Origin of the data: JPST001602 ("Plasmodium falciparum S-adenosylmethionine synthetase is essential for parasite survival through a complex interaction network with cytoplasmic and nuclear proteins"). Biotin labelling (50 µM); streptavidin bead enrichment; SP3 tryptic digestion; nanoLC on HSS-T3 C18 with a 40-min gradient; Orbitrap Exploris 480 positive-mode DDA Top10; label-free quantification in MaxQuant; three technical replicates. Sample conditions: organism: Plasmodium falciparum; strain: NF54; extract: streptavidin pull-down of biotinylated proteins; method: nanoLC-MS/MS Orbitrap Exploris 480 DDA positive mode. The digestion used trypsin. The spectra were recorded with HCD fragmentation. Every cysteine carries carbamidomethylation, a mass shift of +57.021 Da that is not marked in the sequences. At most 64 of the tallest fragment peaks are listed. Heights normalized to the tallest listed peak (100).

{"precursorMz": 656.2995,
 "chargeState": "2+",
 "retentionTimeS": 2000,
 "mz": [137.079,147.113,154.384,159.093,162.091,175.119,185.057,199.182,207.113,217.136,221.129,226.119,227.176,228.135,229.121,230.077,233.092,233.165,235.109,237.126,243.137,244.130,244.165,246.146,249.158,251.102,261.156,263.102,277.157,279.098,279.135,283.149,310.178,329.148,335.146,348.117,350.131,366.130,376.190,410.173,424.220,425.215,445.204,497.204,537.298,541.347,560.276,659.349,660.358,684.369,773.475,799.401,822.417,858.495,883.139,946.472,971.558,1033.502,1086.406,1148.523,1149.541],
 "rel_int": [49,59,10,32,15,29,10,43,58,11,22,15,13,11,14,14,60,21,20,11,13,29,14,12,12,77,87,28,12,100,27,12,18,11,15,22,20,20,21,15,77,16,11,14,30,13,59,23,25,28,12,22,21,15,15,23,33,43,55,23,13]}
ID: YDSFDFLYNK (99%)
Chemical formula: C63H82N12O19 | Monoisotopic mass: 1310.5819 Da | Error: +1.9 ppm | Explained intensity: 40% | Cleavages seen: 8 of 9 | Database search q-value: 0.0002 | Precursor neutral mass: 1310.584 Da | Order taken from the database: F6-L7
Marked peaks: 279.098 is b2+; 261.156 is y2+; 424.220 is y3+; 251.102 is a2+; 147.113 is y1+; 1033.502 is y8+; 244.130 is y2-NH3+; 684.369 is y5+; 946.472 is y7+; 1148.523 is y9+; 799.401 is y6+; 348.117 is b3-H2O+; 376.190 is int(DFL); 366.130 is b3+; 410.173 is int(FDF); 497.204 is int(SFDF)